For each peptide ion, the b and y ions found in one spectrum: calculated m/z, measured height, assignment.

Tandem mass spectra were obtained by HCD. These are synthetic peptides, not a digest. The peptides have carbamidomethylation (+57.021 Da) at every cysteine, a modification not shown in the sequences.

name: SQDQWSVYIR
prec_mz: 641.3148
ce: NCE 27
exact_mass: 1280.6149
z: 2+
mass: [175.119, 216.098, 288.203, 331.125, 451.266, 459.183, 550.335, 597.799, 637.367, 645.263, 732.295, 823.446, 831.363, 951.505, 1066.532]
I: [180, 769, 140, 260, 430, 190, 200, 30, 879, 150, 30, 779, 30, 310, 999]
annotation: ["y1", "b2", "y2", "b3", "y3", "b4", "y4", "y9++", "y5", "b5", "b6", "y6", "b7", "y7", "y8"]

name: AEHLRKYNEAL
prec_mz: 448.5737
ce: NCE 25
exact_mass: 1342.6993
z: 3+
mass: [132.102, 201.087, 203.139, 338.146, 451.230, 503.788, 506.770, 571.291, 572.317, 606.810, 636.838, 1012.532]
I: [310, 60, 60, 70, 30, 30, 270, 310, 230, 999, 60, 20]
annotation: ["y1", "b2", "y2", "b3", "b4", "y8++", "b8++", "b9++", "y9++", "b10++", "y10++", "b8"]

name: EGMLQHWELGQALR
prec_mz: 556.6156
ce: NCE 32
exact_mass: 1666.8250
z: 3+
mass: [175.119, 187.071, 288.203, 318.112, 329.206, 359.240, 486.767, 487.299, 544.320, 555.296, 619.325, 657.404, 675.867, 696.313, 741.388, 769.898, 786.447, 882.393, 972.526, 1011.435, 1109.585]
I: [160, 80, 90, 40, 20, 290, 10, 200, 999, 370, 50, 490, 170, 30, 70, 80, 250, 20, 290, 20, 80]
annotation: ["y1", "b2", "y2", "b3", "y6++", "y3", "y8++", "y4", "y5", "y9++", "y10++", "y6", "y11++", "b6", "y12++", "y13++", "y7", "b7", "y8", "b8", "y9"]

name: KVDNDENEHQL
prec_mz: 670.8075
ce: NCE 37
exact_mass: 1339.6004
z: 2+
mass: [132.102, 228.171, 260.160, 343.198, 397.219, 457.241, 526.262, 541.231, 572.267, 605.260, 640.305, 701.310, 769.348, 815.353, 884.374, 944.396, 998.417, 1081.454, 1113.444, 1212.513]
I: [151, 272, 303, 363, 908, 61, 121, 545, 212, 212, 151, 182, 151, 242, 151, 999, 182, 635, 545, 242]
annotation: ["y1", "b2", "y2", "b3", "y3", "b4", "y4", "b9++", "b5", "b10++", "y5", "b6", "y6", "b7", "y7", "b8", "y8", "b9", "y9", "y10"]

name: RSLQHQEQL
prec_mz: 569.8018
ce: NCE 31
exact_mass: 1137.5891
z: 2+
mass: [132.102, 260.160, 311.675, 357.224, 375.704, 389.203, 440.225, 485.283, 504.254, 622.342, 654.321, 750.401, 879.443]
I: [30, 90, 90, 80, 729, 30, 999, 430, 749, 759, 100, 320, 390]
annotation: ["y1", "y2", "b5++", "b3", "b6++", "y3", "b7++", "b4", "b8++", "b5", "y5", "b6", "b7"]

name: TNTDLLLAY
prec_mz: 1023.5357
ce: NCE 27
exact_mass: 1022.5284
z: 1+
mass: [182.081, 216.098, 253.118, 317.146, 366.202, 432.173, 479.286, 545.257, 592.370, 658.341, 771.425, 842.462]
I: [20, 290, 70, 170, 30, 529, 40, 819, 10, 999, 390, 220]
annotation: ["y1", "b2", "y2", "b3", "y3", "b4", "y4", "b5", "y5", "b6", "b7", "b8"]

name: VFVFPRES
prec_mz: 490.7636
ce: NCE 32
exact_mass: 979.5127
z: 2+
mass: [247.144, 346.213, 391.194, 488.246, 635.315, 734.383, 881.452]
I: [440, 50, 30, 400, 619, 999, 210]
annotation: ["b2", "b3", "y3", "y4", "y5", "y6", "y7"]

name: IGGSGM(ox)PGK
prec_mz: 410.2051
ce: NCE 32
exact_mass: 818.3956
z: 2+
mass: [147.113, 171.113, 204.134, 228.134, 301.187, 448.222, 505.244, 592.276, 649.297, 706.319]
I: [70, 240, 60, 20, 999, 40, 60, 60, 220, 939]
annotation: ["y1", "b2", "y2", "b3", "y3", "y4", "y5", "y6", "y7", "y8"]

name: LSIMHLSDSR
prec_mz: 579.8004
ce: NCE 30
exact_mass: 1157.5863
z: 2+
mass: [175.119, 201.123, 262.151, 314.207, 357.680, 377.178, 423.200, 445.248, 464.210, 479.742, 523.258, 577.294, 582.307, 695.391, 714.353, 782.423, 845.393, 897.450, 958.477, 1045.510]
I: [40, 160, 999, 110, 320, 30, 290, 20, 260, 250, 370, 440, 140, 90, 559, 20, 370, 220, 80, 40]
annotation: ["y1", "b2", "y2", "b3", "y6++", "y3", "y7++", "b4", "y4", "y8++", "y9++", "y5", "b5", "b6", "y6", "b7", "y7", "b8", "y8", "y9"]